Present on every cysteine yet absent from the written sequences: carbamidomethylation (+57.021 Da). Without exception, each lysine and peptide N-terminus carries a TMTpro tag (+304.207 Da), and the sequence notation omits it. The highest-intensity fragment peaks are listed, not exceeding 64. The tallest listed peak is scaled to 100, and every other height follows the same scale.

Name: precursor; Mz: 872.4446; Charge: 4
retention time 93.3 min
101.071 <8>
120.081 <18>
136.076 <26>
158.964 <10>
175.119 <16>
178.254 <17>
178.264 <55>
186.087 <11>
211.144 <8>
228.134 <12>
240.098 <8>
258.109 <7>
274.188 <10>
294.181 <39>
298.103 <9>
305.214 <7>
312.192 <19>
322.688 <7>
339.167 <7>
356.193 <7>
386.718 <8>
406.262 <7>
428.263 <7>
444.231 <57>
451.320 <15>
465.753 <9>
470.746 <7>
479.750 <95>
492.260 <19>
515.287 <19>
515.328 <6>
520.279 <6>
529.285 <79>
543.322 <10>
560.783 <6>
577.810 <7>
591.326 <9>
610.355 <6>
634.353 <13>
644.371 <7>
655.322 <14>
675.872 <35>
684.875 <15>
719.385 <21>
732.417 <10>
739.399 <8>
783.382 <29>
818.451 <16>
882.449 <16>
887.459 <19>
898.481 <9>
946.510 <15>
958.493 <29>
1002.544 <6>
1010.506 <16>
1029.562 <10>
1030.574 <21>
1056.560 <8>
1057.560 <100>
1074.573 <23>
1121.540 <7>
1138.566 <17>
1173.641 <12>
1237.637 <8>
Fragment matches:
m/z 175.12: y1
m/z 274.19: y2
m/z 492.26: y4
m/z 655.32: y5
m/z 783.38: y6
m/z 882.45: y7
m/z 1010.51: y8
m/z 1138.57: y9
m/z 1237.64: y10
m/z 406.26: b1
m/z 543.32: b2
m/z 644.37: b3
m/z 322.69: b3++
m/z 386.72: b4++
m/z 887.46: b5
m/z 444.23: b5++
m/z 958.49: b6
m/z 479.75: b6++
m/z 1057.56: b7
m/z 529.29: b7++
m/z 577.81: b8++
m/z 634.35: b9++
m/z 684.88: b10++
m/z 898.48: b14++
m/z 428.26: y4-CH4SO
m/z 591.33: y5-CH4SO
m/z 719.39: y6-CH4SO
m/z 818.45: y7-CH4SO
m/z 946.51: y8-CH4SO
m/z 1074.57: y9-CH4SO
m/z 1121.54: y9-NH3
m/z 1173.64: y10-CH4SO
m/z 470.75: b6-H2O++
m/z 520.28: b7-H2O++
m/z 675.87: b10-H2O++
m/z 732.42: b11-H2O++
m/z 515.33: a2
m/z 1029.56: a7
m/z 186.09: int GQ
m/z 211.14: int PL
m/z 228.13: int VQ
m/z 240.10: int QE-H2O
m/z 258.11: int QE
m/z 294.18: int PLT-H2O
m/z 312.19: int PLT
m/z 356.19: int VQQ
m/z 610.36: int PLTLGQ
m/z 101.07: immonium Q
m/z 120.08: immonium F
m/z 136.08: immonium Y
m/z 305.21: tag ion
Potential peptides:
1. THTQDAVPLTLGQEFSGYVQQVQYAM(+15.99)VR, probability 99%
Molecular formula: C148[13C]7H241N39[15N]2O48S; Calculated mass: 3485.7574 Da; Matched intensity: 84%; Bond coverage: 20 of 27; From protein: Fumarate hydratase, mitochondrial (Fh, P97807); Location: 231-258; Observed mass: 3485.749 Da; Residues the ladder does not order: L11-E14, F15-Y18, A25-M26

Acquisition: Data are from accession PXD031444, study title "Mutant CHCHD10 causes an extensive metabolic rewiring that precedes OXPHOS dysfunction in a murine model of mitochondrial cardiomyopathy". Sample from Mus musculus. Experimental condition: material: heart. Proteolytic enzyme: trypsin. Peptides were fragmented with HCD and the spectra were recorded on Orbitrap Fusion Lumos.